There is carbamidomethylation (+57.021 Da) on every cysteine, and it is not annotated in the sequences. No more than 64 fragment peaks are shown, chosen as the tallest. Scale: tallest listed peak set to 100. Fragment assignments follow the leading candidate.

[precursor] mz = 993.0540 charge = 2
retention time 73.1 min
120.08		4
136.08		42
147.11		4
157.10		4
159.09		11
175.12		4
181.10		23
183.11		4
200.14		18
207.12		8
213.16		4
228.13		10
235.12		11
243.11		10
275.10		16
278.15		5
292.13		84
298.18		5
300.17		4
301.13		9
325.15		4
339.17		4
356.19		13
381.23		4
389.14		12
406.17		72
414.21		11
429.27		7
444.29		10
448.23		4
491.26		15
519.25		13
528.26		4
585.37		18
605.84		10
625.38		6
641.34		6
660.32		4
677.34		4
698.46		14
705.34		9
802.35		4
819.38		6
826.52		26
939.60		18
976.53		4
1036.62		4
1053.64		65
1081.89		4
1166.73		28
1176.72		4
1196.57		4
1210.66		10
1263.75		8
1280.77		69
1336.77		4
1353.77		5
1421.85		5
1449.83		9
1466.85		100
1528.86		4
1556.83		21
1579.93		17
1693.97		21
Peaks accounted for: 429.27 y4, 585.37 y5, 698.46 y6, 826.52 y7, 939.60 y8, 1053.64 y9, 1166.73 y10, 1280.77 y11, 1466.85 y12, 1579.93 y13, 1693.97 y14, 292.13 b2, 406.17 b3, 519.25 b4, 705.34 b5, 819.38 b6, 1556.83 b12, 1036.62 y9-NH3, 1263.75 y11-NH3, 1449.83 y12-NH3, 275.10 b2-NH3, 389.14 b3-NH3, 802.35 b6-NH3, 491.26 a4, 677.34 a5, 200.14 NI-CO internal, 228.13 NI internal, 243.11 QN internal, 298.18 PSL internal, 300.17 IW internal, 301.13 WN internal, 356.19 QNI internal, 414.21 NIW internal, 528.26 NIWN internal, 136.08 immonium Y, 159.09 immonium W
Putative peptide: YQNIWNINLQLRPSLI
Match confidence: secure
Mods: none
Molecular formula: C92H145N25O24
Share of listed intensity explained: 83%
Measured neutral mass: 1984.093 Da

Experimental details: Species sampled: Homo sapiens. The sample: clinical group: histologically normal; time: adult; material: CD4+ T cells; extract: basic reversed-phase peptide fractionation; method: basic reversed-phase fractionation, LTQ Orbitrap Elite; fraction: 03. Peptide fragmentation: HCD.